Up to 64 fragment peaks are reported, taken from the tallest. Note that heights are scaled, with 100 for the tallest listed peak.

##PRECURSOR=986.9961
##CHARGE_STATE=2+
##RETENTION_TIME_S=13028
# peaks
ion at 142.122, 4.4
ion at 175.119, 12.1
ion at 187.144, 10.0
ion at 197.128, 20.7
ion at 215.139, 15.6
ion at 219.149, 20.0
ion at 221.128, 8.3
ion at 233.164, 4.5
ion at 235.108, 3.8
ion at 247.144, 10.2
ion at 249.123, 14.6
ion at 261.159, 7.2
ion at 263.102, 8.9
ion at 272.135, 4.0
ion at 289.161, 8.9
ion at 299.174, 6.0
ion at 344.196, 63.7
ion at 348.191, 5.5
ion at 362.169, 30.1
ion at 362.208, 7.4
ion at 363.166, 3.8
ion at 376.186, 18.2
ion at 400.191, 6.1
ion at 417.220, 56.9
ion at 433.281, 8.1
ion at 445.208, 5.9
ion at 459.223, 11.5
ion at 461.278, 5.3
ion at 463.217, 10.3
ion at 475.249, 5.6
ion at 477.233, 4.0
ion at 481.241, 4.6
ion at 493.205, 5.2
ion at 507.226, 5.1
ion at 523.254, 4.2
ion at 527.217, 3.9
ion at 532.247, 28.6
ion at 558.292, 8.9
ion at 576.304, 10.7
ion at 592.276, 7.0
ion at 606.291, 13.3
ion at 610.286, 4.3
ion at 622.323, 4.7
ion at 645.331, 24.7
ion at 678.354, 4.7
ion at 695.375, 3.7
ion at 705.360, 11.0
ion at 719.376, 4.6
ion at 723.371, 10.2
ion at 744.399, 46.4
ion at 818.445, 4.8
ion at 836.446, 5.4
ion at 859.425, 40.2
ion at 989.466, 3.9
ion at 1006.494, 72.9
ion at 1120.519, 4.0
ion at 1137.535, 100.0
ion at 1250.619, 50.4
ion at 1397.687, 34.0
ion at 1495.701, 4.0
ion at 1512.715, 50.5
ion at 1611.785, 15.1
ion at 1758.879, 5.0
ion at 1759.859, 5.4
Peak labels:
- 1137.535: y9
- 1006.494: y8
- 344.196: b3-H2O
- 417.220: y3
- 1512.715: y12
- 1250.619: y10
- 744.399: y6
- 859.425: y7
- 1397.687: y11
- 362.169: int(FVD)
- 532.247: y4
- 645.331: y5
- 197.128: b2-H2O
- 219.149: int(FV-CO)
- 376.186: int(DFL)
- 215.139: b2
- 1611.785: y13
- 249.123: int(TF)
- 175.119: y1
- 705.360: b6-H2O
- 576.304: b5
- 463.217: int(TFVD)
- 723.371: b6
- 247.144: int(FV)
- 187.144: a2
- 263.102: int(DF)
- 558.292: b5-H2O
- 289.161: y2
- 221.128: int(TF-CO)
- 433.281: a4
- 362.208: b3
- 261.159: int(FL)
- 400.191: y3-NH3
- 348.191: int(TFV)
- 461.278: b4
- 507.226: int(DFLM)
- 818.445: b7-H2O
- 233.164: int(FL-CO)
- 1495.701: y12-NH3
- 272.135: y2-NH3
- 989.466: y8-NH3
- 235.108: int(DF-CO)
- 695.375: a6
Rank 1: LTFVDFLMFDVLDQNR
Confidence in the match: high
PTMs: none | Elemental formula: C91H137N21O26S | Monoisotopic mass: 1971.9764 Da | Bonds covered: 14 of 15 | Protein: Glutathione S-transferase (LOC115490595, A0A674HNZ9) | Residues: 264-279 | Residues whose order the peaks leave open: L1-T2

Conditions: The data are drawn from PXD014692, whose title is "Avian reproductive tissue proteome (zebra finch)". The sample originates from Taeniopygia guttata. Conditions of this sample: run type: fraction series; extract: RIPA buffer protein extract, SDS-PAGE in-gel tryptic digest. Enzymatic digestion was performed using trypsin. Spectra were acquired by HCD fragmentation; the instrument was Q Exactive.